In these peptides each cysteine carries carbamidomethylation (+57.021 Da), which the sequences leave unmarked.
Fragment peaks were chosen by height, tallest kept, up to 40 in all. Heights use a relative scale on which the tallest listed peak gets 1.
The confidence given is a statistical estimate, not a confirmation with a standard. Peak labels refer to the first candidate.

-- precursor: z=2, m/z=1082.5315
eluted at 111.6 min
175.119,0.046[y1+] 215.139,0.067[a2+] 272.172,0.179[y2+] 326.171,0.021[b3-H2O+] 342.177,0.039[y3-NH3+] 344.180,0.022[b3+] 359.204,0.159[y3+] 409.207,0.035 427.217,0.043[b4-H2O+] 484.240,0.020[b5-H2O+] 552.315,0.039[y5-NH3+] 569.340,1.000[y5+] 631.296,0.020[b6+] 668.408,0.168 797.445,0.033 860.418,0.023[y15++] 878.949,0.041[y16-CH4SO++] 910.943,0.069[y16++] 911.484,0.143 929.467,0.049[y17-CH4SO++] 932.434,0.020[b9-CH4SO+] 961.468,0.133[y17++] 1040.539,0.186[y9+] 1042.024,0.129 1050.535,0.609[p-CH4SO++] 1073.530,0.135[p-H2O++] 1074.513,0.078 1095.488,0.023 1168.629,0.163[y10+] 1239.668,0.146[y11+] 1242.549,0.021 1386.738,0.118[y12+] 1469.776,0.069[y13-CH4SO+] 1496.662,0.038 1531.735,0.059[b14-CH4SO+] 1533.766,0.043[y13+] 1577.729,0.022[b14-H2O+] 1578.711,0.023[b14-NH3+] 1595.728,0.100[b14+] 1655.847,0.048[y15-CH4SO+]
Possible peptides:
  EITTGEM[Oxidation]FAKDNEIPISPR (99%)
Elemental formula: C93H150N24O33S; Calculated mass: 2163.0518 Da; Intensity explained: 85%; Observed mass: 2163.048 Da

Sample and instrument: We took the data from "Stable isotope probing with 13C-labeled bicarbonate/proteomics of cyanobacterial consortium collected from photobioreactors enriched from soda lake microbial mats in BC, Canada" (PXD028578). The sample comes from Phormidium sp. OSCR. Conditions of this sample: material: cell pellet; treatment: 13C-bicarbonate (2% 13C); setting: stirred photobioreactor, 16:8 h light:dark. Proteins were subjected to digestion with trypsin. Acquisition details: instrument Q Exactive, fragmentation HCD.